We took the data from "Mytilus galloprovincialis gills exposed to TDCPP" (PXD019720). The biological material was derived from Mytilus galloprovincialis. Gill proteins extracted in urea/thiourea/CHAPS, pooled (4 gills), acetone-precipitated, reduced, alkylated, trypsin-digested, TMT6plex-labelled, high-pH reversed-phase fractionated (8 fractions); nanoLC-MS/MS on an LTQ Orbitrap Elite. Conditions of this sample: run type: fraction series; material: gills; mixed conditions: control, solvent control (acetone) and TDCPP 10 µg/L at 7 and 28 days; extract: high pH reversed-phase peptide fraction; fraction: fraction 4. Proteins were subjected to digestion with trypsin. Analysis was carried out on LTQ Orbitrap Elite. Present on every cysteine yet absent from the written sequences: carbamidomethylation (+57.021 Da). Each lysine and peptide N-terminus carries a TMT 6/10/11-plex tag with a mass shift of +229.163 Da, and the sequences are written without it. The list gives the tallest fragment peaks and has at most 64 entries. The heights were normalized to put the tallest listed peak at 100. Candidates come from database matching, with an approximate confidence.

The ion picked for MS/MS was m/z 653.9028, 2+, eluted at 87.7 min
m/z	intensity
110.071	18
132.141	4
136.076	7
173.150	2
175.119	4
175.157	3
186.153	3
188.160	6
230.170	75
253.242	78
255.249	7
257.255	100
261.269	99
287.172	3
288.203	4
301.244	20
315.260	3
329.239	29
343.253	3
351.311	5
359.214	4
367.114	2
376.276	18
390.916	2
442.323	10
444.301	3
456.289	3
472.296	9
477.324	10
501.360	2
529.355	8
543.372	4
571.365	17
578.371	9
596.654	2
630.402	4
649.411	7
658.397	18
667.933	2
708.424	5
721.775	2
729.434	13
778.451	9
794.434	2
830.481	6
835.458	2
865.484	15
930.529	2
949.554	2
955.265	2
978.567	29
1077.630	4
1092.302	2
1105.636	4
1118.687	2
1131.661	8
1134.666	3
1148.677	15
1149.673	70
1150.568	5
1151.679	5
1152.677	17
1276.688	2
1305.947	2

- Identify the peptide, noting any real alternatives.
  VLSEATTK (secure, 99%)

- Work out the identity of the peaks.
    230.170 tag ion
  301.244 a_1
  329.239 b_1
  376.276 y_1
  442.323 b_2
  477.324 y_2
  501.360 a_3
  529.355 b_3
  578.371 y_3
  630.402 a_4
  649.411 y_4
  658.397 b_4
  729.434 b_5
  778.451 y_5
  830.481 b_6
  865.484 y_6
  978.567 y_7

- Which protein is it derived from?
  CYRIA/CYRIB Rac1 binding domain-containing protein (MGAL_10B050588, A0A8B6FTK4), residues 201 to 208; the same sequence is also encoded elsewhere (other genes: 1).

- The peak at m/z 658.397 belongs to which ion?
  The peak at m/z 658.397 is assigned to b_4, which represents the first 4 residues (VLSE), charge 1+.